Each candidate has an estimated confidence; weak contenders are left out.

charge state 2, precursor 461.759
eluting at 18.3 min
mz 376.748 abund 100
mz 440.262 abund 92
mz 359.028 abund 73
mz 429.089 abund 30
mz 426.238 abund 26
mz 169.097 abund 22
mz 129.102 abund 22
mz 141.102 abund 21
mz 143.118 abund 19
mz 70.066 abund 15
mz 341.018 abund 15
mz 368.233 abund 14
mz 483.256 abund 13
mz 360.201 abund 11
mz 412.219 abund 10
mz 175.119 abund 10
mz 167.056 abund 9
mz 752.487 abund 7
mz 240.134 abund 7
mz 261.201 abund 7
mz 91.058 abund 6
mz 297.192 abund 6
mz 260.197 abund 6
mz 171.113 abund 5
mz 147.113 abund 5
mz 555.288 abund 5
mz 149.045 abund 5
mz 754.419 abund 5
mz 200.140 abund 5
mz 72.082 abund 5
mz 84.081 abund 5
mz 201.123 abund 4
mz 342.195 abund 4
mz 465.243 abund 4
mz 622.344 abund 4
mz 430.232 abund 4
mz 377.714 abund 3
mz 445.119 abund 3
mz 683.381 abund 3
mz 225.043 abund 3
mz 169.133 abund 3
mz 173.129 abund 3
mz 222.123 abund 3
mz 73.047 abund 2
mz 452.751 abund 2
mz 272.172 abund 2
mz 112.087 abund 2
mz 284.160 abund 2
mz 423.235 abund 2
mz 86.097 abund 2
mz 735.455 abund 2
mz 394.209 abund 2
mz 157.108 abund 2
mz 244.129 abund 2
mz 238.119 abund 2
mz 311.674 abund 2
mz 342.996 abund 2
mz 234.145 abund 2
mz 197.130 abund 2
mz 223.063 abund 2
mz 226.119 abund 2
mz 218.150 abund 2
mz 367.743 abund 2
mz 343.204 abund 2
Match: APAKDPPAR
Certainty: very strong, 99%
Chemical formula: C40H67N13O12
Theoretical neutral mass: 921.5032 Da
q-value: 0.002
Taxon: Mus musculus
Neutral mass: 921.503 Da
Fragment matches:
175.119: y1
343.204: y3
440.262: y4
555.288: y5
683.381: y6
342.195: y6(2+)
754.419: y7
377.714: y7(2+)
426.238: y8(2+)
169.097: b2
240.134: b3
368.233: b4
483.256: b5
157.108: y1-18
423.235: y4-17
222.123: b3-18
465.243: b5-18
141.102: a2
452.751: p-18(2+)
297.192: int PAK
412.219: int PAKD
70.066: imm. P
84.081: imm. K-17
112.087: imm. R-17

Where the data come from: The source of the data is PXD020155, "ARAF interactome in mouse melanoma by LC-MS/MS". The sample under study is from Mus musculus. The sample: strain: NRAS-mutated mouse melanoma cells; material: cultured melanoma cells; medium: HAM F-12 with 10% fetal bovine serum; extract: anti-ARAF immunoprecipitation, on-bead tryptic digest. The enzyme used for digestion was trypsin. How were the spectra acquired? On Q Exactive HF-X, using HCD.